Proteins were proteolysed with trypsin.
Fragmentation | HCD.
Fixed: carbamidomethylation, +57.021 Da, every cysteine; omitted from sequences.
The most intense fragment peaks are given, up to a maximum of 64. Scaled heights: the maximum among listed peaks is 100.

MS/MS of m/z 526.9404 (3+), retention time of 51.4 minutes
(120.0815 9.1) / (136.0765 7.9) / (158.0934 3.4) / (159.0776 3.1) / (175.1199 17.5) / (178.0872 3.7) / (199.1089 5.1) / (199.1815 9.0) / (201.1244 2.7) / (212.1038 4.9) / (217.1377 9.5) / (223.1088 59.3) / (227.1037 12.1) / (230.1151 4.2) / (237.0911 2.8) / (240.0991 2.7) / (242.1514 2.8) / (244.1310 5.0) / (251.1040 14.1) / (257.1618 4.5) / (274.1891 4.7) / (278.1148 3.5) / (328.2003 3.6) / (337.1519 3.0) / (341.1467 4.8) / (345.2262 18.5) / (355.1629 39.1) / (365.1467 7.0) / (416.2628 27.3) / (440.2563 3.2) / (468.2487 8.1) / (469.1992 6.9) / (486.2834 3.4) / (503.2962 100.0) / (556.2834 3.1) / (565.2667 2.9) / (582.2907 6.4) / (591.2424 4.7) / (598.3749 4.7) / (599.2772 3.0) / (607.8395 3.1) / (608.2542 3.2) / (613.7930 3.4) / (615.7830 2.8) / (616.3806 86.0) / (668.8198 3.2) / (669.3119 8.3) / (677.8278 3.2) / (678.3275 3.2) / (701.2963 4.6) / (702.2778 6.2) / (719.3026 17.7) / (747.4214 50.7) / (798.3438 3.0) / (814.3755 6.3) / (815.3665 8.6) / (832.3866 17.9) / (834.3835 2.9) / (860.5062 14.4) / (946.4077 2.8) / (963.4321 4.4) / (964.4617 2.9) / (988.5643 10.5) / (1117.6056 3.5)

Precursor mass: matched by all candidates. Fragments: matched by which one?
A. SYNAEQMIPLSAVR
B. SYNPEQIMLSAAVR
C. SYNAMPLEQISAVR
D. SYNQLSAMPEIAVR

B, namely SYNPEQIMLSAAVR.

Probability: 0.99
Peak labels:
imm(Y)	136.08
y1-NH3+	158.09
internal SA	159.08
y1+	175.12
internal PE-CO	199.11
internal LS	201.12
internal NP	212.10
a2+	223.11
internal PE	227.10
internal SAA	230.12
internal QI	242.15
b2+	251.10
y2-NH3+	257.16
y2+	274.19
internal YN	278.11
y3-NH3+	328.20
a3+	337.15
internal NPE	341.15
y3+	345.23
internal PEQ	355.16
b3+	365.15
y4+	416.26
internal PEQI	468.25
y5+	503.30
b5+	591.24
y6-H2O+	598.37
y11++	607.84
y6+	616.38
b6-H2O+	701.30
b6-NH3+	702.28
b6+	719.30
y7+	747.42
b7-H2O+	814.38
b7-NH3+	815.37
b7+	832.39
y8+	860.51
b8-NH3+	946.41
b8+	963.43
y9+	988.56
y10+	1117.61